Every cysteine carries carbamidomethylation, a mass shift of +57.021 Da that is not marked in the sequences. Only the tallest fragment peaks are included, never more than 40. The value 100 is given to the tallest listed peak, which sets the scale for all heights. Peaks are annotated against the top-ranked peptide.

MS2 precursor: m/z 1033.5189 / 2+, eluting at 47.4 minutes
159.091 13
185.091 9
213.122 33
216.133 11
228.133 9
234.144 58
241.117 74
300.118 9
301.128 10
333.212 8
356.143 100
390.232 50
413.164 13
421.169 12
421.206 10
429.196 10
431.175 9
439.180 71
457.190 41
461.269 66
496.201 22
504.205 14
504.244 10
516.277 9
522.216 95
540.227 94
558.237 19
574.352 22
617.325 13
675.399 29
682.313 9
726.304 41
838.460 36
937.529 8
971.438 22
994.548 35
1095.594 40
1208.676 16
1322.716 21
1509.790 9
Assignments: immonium W at 159.091; a2 at 213.122; y2-H2O at 216.133; internal-NL at 228.133; y2 at 234.144; b2 at 241.117; internal-WN at 301.128; y3 at 333.212; b3 at 356.143; y4 at 390.232; internal-TGVY at 421.206; a4 at 429.196; b4-H2O at 439.180; b4 at 457.190; y5 at 461.269; internal-DTTW at 504.205; b5-H2O at 540.227; b5 at 558.237; y6 at 574.352; y7 at 675.399; b6-H2O at 726.304; y8 at 838.460; y9 at 937.529; b8 at 971.438; y10 at 994.548; y11 at 1095.594; y12 at 1208.676; y13 at 1322.716
Best match: [Delta:H(2)C(2)]-VDDTTWNLTGVYTIAGVSK (90%)
Monoisotopic mass: 2065.0368 Da
Share of listed intensity explained: 82%
Bonds covered: 16 of 18
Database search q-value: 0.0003
Protein: Lipid/polyisoprenoid-binding YceI-like domain-containing protein (Fjoh_1781, A5FJ05)
Precursor neutral mass: 2065.023 Da

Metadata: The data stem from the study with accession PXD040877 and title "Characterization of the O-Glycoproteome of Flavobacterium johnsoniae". The origin of the sample is Flavobacterium johnsoniae UW101. Sample conditions: strain: UW101; material: soluble fraction; extract: SDS-PAGE gel bands, trypsin digest. Digestion of the proteins employed trypsin. Run on Orbitrap Fusion Lumos.